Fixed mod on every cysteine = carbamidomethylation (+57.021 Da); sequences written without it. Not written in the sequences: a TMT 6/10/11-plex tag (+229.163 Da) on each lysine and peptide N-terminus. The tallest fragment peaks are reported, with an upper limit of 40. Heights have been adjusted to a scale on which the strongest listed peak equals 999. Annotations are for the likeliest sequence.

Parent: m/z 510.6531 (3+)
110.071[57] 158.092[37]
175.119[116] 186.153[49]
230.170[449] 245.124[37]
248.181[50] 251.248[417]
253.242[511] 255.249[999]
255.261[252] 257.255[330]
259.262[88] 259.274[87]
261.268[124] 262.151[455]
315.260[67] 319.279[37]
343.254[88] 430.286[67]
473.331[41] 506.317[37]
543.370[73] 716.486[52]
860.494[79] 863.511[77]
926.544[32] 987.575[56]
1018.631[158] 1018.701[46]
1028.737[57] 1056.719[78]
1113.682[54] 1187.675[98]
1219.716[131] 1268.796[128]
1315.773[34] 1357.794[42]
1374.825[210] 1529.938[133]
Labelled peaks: 175.119 [y1] | 262.151 [y2] | 987.575 [y7] | 343.254 [b1] | 430.286 [b2] | 543.370 [b3] | 1056.719 [b6] | 1268.796 [b8] | 158.092 [y1-NH3] | 245.124 [y2-NH3] | 315.260 [a1] | 1529.938 [precursor] | 230.170 [intact tag]
What it could be:
1. ISLVGKPDSR: almost certain, 99%
PTMs: only the fixed ones | Mass error: +2.1 ppm | Explained intensity: 30% | Specificity: one end was not made by the enzyme | Order taken from the database: V4-K6, P7-D8

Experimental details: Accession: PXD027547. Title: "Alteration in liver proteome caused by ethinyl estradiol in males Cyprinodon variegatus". Sample organism: Cyprinodon variegatus. Sample details: run type: fraction series; material: liver; sex: male; TMT mix: 5 ethinyl estradiol 100 ng/L pools and 5 solvent control (DMSO) pools; time: 7 days exposure. Cleavage enzyme: trypsin. Acquisition was done on LTQ Orbitrap Elite.